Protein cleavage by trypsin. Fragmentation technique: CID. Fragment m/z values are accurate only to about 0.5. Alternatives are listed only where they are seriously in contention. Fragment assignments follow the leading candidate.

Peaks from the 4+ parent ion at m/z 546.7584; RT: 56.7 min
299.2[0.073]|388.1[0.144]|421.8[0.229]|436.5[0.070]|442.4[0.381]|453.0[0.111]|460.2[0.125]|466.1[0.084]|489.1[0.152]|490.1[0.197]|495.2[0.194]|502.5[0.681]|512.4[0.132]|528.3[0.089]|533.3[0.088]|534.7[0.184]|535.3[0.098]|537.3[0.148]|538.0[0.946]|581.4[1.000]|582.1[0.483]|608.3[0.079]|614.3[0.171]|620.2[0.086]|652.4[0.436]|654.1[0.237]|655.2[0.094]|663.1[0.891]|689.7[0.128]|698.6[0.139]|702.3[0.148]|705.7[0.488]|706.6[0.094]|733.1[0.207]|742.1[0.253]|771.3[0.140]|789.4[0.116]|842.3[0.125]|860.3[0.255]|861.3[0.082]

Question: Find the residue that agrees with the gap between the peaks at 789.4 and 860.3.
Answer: The separation is 70.9, consistent with alanine (A) at residue mass 71.0.

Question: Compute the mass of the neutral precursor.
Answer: 2183.004 Da, i.e. (m/z − 1.00728) × 4.

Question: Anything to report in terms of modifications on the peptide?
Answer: No.

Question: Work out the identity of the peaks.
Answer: 299.2 a2 | 388.1 y11^3+ | 442.4 y12^3+ | 453.0 y8^2+ | 466.1 y13^3+ | 495.2 y14^3+ | 502.5 y9^2+ | 538.0 y10^2+ | 581.4 y11^2+ | 620.2 y17^3+ | 663.1 y12^2+ | 698.6 y13^2+ | 702.3 b5 | 742.1 y14^2+ | 771.3 b6-H2O | 789.4 b6 | 842.3 b7-H2O | 860.3 b7 | 861.3 b7 M+1

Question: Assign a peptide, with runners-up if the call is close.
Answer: YYDFLSAYSAVNQGHSHPK
Reliability: confident, 99%

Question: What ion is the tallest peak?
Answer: The annotation at m/z 581.4 is y11^2+, which stands for the last 11 residues (SAVNQGHSHPK), charge 2+.